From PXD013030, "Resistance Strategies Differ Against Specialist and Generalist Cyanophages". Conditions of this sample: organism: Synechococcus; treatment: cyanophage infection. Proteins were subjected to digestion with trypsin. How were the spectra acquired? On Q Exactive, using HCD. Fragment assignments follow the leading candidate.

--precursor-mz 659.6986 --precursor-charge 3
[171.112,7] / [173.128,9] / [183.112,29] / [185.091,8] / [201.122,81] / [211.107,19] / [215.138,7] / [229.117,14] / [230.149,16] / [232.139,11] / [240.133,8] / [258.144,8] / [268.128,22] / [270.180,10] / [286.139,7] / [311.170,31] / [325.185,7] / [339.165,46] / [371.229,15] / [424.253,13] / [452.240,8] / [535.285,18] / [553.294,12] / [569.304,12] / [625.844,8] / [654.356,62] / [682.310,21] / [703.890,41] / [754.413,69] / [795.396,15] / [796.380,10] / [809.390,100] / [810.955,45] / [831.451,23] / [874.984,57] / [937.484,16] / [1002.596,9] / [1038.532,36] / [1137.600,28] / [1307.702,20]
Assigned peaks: 232.139 -> y2 | 809.390 -> y7 | 937.484 -> y8 | 1038.532 -> y9 | 1137.600 -> y10 | 569.304 -> y10++ | 625.844 -> y11++ | 1307.702 -> y12 | 654.356 -> y12++ | 703.890 -> y13++ | 754.413 -> y14++ | 810.955 -> y15++ | 874.984 -> y17++ | 229.117 -> b2 | 286.139 -> b3 | 211.107 -> b2-H2O | 268.128 -> b3-H2O | 339.165 -> b4-H2O | 553.294 -> b6-H2O | 201.122 -> a2 | 258.144 -> a3 | 171.112 -> internal GI | 215.138 -> internal LT | 230.149 -> internal TK | 270.180 -> internal VGI | 371.229 -> internal LTVG
Candidate: EVGALTVGIVTKPFGFEGR
Probability correct: 99%
Modified residues: none
Intensity explained: 79%
Bond coverage: 12 of 18
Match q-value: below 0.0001
Neutral mass: 1976.074 Da